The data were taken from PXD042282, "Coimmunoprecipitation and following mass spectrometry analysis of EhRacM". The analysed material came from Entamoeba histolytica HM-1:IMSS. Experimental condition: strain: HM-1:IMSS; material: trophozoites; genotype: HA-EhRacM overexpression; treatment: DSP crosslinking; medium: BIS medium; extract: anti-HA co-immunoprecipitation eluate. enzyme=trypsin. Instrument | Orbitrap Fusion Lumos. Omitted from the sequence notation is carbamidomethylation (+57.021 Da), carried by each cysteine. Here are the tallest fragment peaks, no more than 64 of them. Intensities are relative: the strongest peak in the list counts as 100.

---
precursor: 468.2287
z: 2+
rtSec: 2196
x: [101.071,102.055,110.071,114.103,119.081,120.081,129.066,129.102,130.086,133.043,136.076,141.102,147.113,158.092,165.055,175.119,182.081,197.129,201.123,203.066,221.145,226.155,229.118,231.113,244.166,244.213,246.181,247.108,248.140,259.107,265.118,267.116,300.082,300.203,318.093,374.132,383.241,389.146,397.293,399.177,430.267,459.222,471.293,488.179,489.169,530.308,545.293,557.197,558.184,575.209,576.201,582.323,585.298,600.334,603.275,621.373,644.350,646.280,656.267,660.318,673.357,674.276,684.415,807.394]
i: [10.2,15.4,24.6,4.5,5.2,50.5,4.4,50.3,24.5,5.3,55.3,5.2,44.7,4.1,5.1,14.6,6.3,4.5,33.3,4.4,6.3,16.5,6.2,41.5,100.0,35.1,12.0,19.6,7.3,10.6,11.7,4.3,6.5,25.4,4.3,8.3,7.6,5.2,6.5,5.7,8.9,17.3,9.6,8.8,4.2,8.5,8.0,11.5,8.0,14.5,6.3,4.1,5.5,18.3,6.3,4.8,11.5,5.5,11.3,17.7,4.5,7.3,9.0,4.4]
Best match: QFDDSVPK
Estimated confidence: confident, 99%
Formula: C41H62N10O15; Calculated monoisotopic mass: 934.4396 Da; Matched intensity: 46%; Backbone bonds with an ion: 6 of 7; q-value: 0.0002; Source protein: Protein SEY1 homolog 2 (EHI_054180, C4M6U3); Species: Entamoeba histolytica
Annotation:
101.07: a1
120.08: immonium F
129.10: y1-H2O
130.09: y1-NH3
147.11: y1
226.16: y2-H2O
244.17: y2
248.14: a2
259.11: b2-NH3
300.08: DDS-H2O internal
318.09: DDS internal
374.13: b3-NH3
430.27: y4
459.22: prec-H2O²⁺
488.18: b4-H2O
545.29: y5
575.21: b5-H2O
576.20: b5-NH3
660.32: y6
674.28: b6-H2O
807.39: y7